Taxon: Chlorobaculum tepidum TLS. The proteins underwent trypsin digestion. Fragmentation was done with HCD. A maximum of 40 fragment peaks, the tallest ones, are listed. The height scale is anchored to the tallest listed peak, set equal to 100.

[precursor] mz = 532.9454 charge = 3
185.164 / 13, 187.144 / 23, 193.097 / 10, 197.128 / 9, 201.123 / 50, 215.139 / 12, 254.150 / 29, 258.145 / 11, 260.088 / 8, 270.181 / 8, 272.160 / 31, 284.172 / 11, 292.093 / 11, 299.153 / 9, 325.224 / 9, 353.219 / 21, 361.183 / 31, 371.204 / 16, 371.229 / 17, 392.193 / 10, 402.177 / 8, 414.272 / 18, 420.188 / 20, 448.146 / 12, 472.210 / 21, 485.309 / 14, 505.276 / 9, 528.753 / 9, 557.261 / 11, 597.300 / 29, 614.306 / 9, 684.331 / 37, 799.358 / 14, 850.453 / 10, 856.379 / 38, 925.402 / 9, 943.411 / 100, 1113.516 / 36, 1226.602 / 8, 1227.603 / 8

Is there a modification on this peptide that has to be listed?
Negative.

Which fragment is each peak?
IT-CO internal 187.14, IT-H2O internal 197.13, TV internal 201.12, IT internal 215.14, b(3)-H2O 254.15, GIS internal 258.15, SGD internal 260.09, VIG internal 270.18, b(3) 272.16, y(2) 284.17, y(5)++ 299.15, b(4)-H2O 353.22, y(3) 371.20, b(4) 371.23, y(9)++ 472.21, y(10)++ 528.75, y(11)++ 557.26, y(5) 597.30, y(6) 684.33, y(7) 799.36, y(8) 856.38, y(9)-H2O 925.40, y(9) 943.41, y(11) 1113.52, y(12) 1226.60, y(12) 13C 1227.60

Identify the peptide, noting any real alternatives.
GITVIGISGDSPESHK
Assignment confidence: very strong
Lower-ranked matches: none close

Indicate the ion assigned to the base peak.
The peak at m/z 943.411 belongs to y(9), i.e. the last 9 residues (SGDSPESHK), charge 1+.